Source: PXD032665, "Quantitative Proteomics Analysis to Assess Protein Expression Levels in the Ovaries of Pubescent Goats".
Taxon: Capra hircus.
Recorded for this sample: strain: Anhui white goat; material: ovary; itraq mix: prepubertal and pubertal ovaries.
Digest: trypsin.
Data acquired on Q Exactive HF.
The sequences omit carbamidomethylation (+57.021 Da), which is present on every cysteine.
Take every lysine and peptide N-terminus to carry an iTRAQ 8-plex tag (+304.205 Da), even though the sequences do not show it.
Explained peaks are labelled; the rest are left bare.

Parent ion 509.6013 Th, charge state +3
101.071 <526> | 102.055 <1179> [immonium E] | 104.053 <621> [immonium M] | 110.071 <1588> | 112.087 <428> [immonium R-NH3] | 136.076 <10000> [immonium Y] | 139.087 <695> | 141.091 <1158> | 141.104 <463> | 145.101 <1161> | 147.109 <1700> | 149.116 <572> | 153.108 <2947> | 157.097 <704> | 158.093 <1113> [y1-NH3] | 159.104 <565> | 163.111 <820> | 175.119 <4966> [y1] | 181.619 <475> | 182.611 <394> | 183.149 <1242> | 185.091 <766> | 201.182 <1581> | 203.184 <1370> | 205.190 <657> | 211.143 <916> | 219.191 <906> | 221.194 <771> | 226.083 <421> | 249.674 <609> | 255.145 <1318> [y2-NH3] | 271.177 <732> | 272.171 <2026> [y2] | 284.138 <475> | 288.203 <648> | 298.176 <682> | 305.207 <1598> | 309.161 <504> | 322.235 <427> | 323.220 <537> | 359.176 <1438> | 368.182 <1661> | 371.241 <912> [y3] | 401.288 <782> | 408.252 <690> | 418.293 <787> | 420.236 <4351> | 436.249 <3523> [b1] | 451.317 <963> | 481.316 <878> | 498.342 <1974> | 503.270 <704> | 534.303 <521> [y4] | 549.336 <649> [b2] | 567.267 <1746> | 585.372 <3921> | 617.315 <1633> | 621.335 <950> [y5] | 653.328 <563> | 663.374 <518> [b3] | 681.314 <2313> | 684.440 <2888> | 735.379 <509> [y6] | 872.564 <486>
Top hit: MLNENSYVPR
Confidence in the match: firm
Next best: none found
Modifications: only the fixed ones | Calculated monoisotopic mass: 1525.7866 Da | Precursor error: -2.9 ppm | Backbone bonds with an ion: 9 of 9
Probably co-isolated: DM(+15.99)NYVSPIIR, 3+, precursor 509.94. Ions: 288.203 (y2), 401.288 (y3), 498.342 (y4), 585.372 (y5), 681.314 (b3), 684.440 (y6)